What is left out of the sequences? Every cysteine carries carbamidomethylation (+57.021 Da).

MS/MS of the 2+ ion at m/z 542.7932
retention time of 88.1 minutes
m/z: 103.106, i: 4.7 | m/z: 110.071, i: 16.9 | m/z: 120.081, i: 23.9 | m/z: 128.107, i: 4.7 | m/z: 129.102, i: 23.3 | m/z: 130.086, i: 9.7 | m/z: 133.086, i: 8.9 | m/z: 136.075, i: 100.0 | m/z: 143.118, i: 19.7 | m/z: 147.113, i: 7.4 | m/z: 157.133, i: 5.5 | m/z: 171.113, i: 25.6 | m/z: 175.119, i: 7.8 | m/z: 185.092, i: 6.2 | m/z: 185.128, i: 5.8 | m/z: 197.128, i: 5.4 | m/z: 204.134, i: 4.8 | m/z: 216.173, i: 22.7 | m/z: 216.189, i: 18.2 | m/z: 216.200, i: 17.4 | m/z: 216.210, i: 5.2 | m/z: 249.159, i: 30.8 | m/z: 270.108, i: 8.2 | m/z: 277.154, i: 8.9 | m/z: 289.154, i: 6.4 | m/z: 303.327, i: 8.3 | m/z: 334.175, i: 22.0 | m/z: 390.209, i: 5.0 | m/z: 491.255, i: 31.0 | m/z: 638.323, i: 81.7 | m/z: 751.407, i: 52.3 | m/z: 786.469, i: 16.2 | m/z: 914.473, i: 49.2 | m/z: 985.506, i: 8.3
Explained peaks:
175.12 y1 +R
390.21 y3 +TN
491.26 y4 +T
638.32 y5 +F
751.41 y6 +L
914.47 y7 +Y
985.51 y8 +A
171.11 b2 +VA
334.18 b3 +Y
143.12 a2
249.16 int. YL-CO
277.15 int. YL
120.08 immonium F
136.08 immonium Y
Ranked matches:
- VAYLFTTNR 99%
Modified residues: none | Elemental formula: C50H77N13O14 | Monoisotopic mass: 1083.5713 Da | Bond coverage: 7 of 8 | Source protein: Arginine biosynthesis bifunctional protein ArgJ (argJ, B9L6H9) | Location: 47-55 | Neutral mass: 1083.572 Da | Residues the ladder does not order: T7-N8

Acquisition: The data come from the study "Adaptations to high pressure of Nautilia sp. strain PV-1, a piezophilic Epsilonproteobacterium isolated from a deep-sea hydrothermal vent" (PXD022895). Sample organism: Nautilia sp. PV-1. Sample conditions: strain: PV-1; material: cells; genome: NZ_CP026530. The protein sample was treated with trypsin for digestion. Instrument = Q Exactive HF.